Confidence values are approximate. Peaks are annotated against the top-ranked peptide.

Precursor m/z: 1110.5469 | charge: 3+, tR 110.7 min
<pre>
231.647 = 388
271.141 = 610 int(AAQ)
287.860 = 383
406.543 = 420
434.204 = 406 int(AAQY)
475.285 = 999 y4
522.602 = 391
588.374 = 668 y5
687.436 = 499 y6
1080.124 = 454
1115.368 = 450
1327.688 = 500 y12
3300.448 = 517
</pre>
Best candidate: IAAQYMTGQHRPDFTPGMMTGDHVVITNIK (0.60)

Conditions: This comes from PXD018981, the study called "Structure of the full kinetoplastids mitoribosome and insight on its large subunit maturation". Species listed for the study: Leishmania tarentolae and Trypanosoma cruzi cruzi. The digestion used trypsin. MS used: Q Exactive.